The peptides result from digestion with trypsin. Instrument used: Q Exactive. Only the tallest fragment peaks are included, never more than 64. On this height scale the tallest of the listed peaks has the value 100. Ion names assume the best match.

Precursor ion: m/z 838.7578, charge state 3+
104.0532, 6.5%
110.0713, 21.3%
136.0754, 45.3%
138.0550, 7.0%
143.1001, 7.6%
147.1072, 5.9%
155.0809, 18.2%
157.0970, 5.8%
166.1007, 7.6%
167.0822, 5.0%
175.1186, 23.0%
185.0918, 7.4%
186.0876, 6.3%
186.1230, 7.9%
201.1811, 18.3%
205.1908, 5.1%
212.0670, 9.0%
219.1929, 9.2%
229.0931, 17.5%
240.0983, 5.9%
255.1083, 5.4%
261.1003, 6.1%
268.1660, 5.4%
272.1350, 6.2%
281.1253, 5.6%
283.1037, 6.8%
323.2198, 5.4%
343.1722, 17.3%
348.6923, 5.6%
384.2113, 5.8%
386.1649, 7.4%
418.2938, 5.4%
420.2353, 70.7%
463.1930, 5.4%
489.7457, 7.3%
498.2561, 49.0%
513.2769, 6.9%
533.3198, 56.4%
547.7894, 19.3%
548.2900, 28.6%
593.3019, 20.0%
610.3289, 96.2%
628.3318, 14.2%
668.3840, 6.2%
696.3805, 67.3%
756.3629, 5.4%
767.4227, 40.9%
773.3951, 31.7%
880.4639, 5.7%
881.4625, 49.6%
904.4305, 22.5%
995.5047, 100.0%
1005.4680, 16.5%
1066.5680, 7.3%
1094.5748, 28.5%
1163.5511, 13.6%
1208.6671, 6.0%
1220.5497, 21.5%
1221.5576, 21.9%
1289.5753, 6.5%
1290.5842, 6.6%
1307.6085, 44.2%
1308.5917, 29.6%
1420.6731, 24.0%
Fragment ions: y1 = 175.1186 | y2 = 272.1350 | y3 = 343.1722 | y5 = 513.2769 | y6 = 610.3289 | y7 = 773.3951 | y8 = 904.4305 | y9 = 1005.4680 | y11 = 1163.5511 | y12 = 1220.5497 | y13 = 1307.6085 | y14 = 1420.6731 | b1 = 420.2353 | b2 = 533.3198 | b3 = 696.3805 | b4 = 767.4227 | b5 = 881.4625 | b6 = 995.5047 | b7 = 1094.5748 | y2-NH3 = 255.1083 | y6-NH3 = 593.3019 | y7-NH3 = 756.3629 | y13-H2O = 1289.5753 | y13-NH3 = 1290.5842 | a3 = 668.3840 | int PG = 155.0809 | int AN = 186.0876 | int NN = 229.0931 | int PGI = 268.1660 | int YANN = 463.1930 | Imm-M = 104.0532 | Imm-Y = 136.0754 | y12 isotope = 1221.5576
Peptide: [iTRAQ8plex]-DLYANNVLSGGTTMYPGIAD[Dehydrated]R (very likely, 90%)
Chemical formula: C103[13C]7H172N29[15N]O35S; Precursor error: -0.5 ppm; Matched intensity: 73%; Backbone bonds with an ion: 18 of 20; Neutral mass: 2513.252 Da; Residues the ladder does not order: G11-T12, G17-I18